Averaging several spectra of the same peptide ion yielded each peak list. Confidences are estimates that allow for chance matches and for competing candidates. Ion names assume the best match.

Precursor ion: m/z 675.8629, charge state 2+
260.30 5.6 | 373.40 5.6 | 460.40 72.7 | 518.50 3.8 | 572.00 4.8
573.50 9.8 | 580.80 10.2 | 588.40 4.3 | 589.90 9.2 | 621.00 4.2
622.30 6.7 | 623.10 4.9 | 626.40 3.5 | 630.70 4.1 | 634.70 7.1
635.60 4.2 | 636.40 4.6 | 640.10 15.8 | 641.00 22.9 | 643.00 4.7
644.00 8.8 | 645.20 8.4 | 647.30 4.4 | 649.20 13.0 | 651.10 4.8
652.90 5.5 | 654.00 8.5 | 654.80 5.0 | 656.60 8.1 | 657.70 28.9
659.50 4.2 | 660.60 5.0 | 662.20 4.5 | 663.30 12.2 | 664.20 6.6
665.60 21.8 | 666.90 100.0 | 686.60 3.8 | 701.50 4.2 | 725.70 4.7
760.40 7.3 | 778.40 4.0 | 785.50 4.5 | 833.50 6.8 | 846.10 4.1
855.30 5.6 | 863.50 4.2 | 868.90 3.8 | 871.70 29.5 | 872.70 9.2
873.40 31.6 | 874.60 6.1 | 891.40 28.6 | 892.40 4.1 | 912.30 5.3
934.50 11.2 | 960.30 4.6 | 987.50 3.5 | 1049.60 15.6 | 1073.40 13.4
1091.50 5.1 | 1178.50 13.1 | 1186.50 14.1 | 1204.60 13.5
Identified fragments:
y2+: 260.30
y3+: 373.40
y4+: 460.40
y5+: 573.50
y6+: 686.60
y7+: 833.50
y8+: 934.50
y9+: 1049.60
y10+: 1178.50
y10++: 589.90
b7+: 778.40
b8+: 891.40
b10+: 1091.50
b11+: 1204.60
y10-H2O++: 580.80
b6-H2O+: 647.30
b7-H2O+: 760.40
b8-H2O+: 873.40
b9-H2O+: 960.30
b10-H2O+: 1073.40
b11-H2O+: 1186.50
a8+: 863.50
precursor-H2O++: 666.90
b8-H2O+ 13C: 874.60
b8+ 13C: 892.40
Leading candidate: ATEDTM[Oxidation]LISILK
Confidence: 0.99
Other contenders: none
Chemical formula: C58H103N13O21S
Cleavages seen: 10 of 11
Protein: TBC domain-containing protein C215.01 (SPBC215.01, O43048)
Location: 430-441
Protein's organism: Schizosaccharomyces pombe

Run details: Organism(s): Schizosaccharomyces pombe. For these spectra the fragmentation method was CID. The fragment scans are low resolution (about ±0.5 m/z).